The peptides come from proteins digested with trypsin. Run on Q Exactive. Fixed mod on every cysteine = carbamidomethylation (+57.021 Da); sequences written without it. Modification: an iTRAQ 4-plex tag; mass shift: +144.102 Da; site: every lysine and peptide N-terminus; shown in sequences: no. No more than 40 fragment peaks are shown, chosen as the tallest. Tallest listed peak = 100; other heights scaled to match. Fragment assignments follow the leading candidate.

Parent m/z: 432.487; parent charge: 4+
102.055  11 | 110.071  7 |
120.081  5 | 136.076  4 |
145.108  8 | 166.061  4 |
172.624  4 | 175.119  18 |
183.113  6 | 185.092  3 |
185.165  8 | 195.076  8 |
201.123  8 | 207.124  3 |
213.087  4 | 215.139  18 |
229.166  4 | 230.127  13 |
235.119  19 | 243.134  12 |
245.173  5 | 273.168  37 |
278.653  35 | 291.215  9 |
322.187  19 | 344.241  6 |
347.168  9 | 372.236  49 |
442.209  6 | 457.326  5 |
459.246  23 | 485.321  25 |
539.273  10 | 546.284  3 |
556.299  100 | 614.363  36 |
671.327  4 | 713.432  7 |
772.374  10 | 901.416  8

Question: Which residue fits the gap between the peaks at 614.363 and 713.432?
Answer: The gap is 99.069, which matches valine (V), residue mass 99.068.

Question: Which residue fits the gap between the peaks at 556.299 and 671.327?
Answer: Here the gap is 115.028, a match for aspartate (D) with its residue mass of 115.027.

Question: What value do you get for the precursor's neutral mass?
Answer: 1725.919 Da = 4 × (m/z − 1.00728).

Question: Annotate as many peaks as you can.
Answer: 175.119: y1, 322.187: y2, 459.246: y3, 230.127: y3²⁺, 556.299: y4, 278.653: y4²⁺, 671.327: y5, 772.374: y6, 901.416: y7, 273.168: b1, 372.236: b2, 485.321: b3, 614.363: b4, 713.432: b5, 539.273: y4-NH3, 442.209: y7-H2O²⁺, 245.173: a1, 344.241: a2, 457.326: a3, 185.092: int DP-CO, 207.124: int PH-CO, 213.087: int DP, 215.139: int IE-CO, 235.119: int PH, 243.134: int IE, 102.055: imm E, 110.071: imm H, 120.081: imm F, 145.108: tag ion

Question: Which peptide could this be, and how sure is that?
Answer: {"QVIEVLETDPHFR": 0.99}

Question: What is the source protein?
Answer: Nucleobindin-2 (Nucb2, P81117), residues 60 to 72.

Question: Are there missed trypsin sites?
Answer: Zero.